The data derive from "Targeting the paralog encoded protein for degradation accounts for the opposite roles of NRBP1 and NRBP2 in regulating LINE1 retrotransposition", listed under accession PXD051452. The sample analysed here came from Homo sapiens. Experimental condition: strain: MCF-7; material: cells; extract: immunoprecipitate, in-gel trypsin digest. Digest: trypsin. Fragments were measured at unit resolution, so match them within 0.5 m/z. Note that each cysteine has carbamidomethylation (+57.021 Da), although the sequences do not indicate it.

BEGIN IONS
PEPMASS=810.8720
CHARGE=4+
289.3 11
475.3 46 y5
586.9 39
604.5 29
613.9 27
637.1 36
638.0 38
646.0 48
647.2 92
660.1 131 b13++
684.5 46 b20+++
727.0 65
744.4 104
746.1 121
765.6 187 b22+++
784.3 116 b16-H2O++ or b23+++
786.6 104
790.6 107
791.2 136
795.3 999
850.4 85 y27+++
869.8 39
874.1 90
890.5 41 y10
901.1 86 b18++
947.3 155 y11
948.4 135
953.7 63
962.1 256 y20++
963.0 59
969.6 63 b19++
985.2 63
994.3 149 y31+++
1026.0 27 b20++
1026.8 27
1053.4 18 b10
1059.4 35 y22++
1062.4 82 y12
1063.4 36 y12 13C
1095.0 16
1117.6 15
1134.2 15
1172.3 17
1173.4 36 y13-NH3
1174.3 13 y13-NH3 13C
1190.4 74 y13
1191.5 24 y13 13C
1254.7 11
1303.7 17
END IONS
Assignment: LM(ox)HSHAGVGM(ox)AGHPGLSQHLQDGAGGTEGEGGR
Probability: 98%
Other possibilities: none
Modifications: oxidation on M2 and oxidation on M10; Elemental formula: C131H206N46O47S2; Theoretical neutral mass: 3239.4585 Da; Error: +0.1 ppm; Explained intensity: 40%; From protein: Pre-B-cell leukemia transcription factor 1 (PBX1, P40424); Position in protein: 7-39; Taxon: Homo sapiens; Precursor neutral mass: 3239.459 Da; Residues whose order the peaks leave open: L1-M2, H3-A6, G7-M10, G12-H13, P14-Q18, A24-E28, G29-R33